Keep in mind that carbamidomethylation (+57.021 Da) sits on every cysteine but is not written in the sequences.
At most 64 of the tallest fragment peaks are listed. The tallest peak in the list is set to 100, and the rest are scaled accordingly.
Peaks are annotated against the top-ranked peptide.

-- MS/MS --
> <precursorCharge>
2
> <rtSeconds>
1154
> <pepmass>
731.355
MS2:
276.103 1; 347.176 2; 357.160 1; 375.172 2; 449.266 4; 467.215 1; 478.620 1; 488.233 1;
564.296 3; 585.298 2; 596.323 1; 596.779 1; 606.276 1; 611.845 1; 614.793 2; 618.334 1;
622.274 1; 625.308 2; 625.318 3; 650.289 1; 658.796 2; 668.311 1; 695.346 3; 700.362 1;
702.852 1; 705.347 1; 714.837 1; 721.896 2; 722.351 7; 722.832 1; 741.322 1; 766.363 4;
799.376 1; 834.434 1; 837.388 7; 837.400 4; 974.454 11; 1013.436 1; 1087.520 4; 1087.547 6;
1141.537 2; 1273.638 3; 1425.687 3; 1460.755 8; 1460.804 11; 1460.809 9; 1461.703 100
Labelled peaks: precursor at 1461.703; y9 at 974.454; precursor-18^2+ at 722.351; y10 at 1087.547; y7 at 766.363; y4 at 449.266; y8 at 837.400; y12 at 1273.638; y5 at 564.296; a4 at 347.176; b11 at 1141.537; b4 at 375.172; b12^2+ at 614.793; b6 at 625.308; y11-17^2+ at 585.298; b3 at 276.103; b4-18 at 357.160; b12-17^2+ at 606.276; b10 at 1013.436; precursor-17^2+ at 722.832; y13^2+ at 702.852
First choice: GMSVLHASDDKSSK
Posterior probability: 0.99
Formula: C59H100N18O23S
Backbone bonds with an ion: 11 of 13
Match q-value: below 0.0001
Species: Chryseobacterium nematophagum
Order not fixed by the main ion series: S8-D9, S13-K14

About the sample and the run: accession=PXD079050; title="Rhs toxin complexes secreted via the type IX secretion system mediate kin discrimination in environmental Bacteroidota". The sample derives from Chryseobacterium nematophagum. Experimental condition: material: culture supernatant (secreted proteins); time: overnight culture; extract: TCA precipitation. The proteins had been digested by trypsin. Mass spectrometer: timsTOF HT.